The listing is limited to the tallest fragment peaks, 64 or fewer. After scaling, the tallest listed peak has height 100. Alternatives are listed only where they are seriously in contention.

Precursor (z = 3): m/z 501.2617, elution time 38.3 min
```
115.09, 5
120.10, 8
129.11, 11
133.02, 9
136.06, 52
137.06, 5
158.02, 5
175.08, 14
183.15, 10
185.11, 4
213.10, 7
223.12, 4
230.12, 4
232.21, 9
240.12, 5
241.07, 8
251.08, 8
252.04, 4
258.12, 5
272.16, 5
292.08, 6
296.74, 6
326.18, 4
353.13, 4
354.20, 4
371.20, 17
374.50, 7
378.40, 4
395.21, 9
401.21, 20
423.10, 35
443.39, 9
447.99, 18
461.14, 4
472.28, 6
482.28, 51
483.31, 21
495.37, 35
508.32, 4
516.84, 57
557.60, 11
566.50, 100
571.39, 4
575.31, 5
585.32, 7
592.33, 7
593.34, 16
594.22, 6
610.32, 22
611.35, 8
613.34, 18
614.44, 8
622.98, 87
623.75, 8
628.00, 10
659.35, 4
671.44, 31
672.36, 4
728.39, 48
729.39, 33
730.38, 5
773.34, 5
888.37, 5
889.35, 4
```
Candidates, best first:
  C[Carbamidomethyl]PIVFRGPNGAASR | 0.99
Modifications: carbamidomethylation on C1
Error: +0.9 ppm
Bond coverage: 10 of 13
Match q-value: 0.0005
What each peak is:
y1: 175.08
y5: 461.14
y6: 575.31
y9++: 443.39
y10++: 516.84
y11++: 566.50
y12++: 622.98
y13++: 671.44
y13+++: 447.99
b2: 258.12
b3: 371.20
b6: 773.34
b11++: 585.32
b2-H2O: 240.12
b3-H2O: 353.13
a1: 133.02
a2: 230.12
parent-H2O+++: 495.37
imm. F: 120.10

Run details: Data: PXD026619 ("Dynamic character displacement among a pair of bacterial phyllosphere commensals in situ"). Organisms in this study: Rhizobium sp. Leaf68 and Sphingomonas sp. Leaf257. Digested with trypsin. Note that the data were acquired on Orbitrap Fusion with HCD fragmentation. Fragment tolerance: 0.5 m/z.